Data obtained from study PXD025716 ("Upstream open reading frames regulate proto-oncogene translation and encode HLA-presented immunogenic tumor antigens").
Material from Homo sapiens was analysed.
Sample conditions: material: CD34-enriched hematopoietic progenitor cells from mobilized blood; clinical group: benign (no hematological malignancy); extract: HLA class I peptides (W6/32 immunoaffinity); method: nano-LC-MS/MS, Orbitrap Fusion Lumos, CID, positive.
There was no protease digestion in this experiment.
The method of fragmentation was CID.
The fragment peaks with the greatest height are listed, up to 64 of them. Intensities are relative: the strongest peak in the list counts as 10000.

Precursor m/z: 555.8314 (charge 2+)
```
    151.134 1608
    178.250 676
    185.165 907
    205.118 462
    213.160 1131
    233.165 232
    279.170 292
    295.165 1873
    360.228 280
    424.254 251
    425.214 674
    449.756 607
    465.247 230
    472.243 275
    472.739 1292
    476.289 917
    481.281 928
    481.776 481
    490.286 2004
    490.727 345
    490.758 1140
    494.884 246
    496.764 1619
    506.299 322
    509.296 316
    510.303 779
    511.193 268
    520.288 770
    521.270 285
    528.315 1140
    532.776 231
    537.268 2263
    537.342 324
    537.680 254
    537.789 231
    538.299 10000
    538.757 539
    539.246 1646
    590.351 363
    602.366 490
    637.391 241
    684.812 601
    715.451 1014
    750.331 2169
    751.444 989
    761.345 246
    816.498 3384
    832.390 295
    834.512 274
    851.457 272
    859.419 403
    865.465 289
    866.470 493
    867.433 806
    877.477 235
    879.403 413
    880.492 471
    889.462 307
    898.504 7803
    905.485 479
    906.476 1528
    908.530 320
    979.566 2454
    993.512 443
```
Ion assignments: 295.165 y2 +YL, 509.296 y4 +LT, 637.391 y5 +K, 898.504 y7 +FN, 449.756 y7²⁺, 506.299 y8²⁺ +L, 213.160 b2 +VL, 360.228 b3 +F, 602.366 b5 +NK, 715.451 b6 +L, 816.498 b7 +T, 979.566 b8 +Y, 490.286 b8²⁺, 880.492 y7-H2O, 481.281 b8-H2O²⁺, 481.776 b8-NH3²⁺, 185.165 a2
Peptide: VLFNKLTYL
How sure: 99%
Formula: C55H87N11O13; Bond coverage: 8 of 8; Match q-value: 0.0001; Species: Homo sapiens; Order taken from the database: none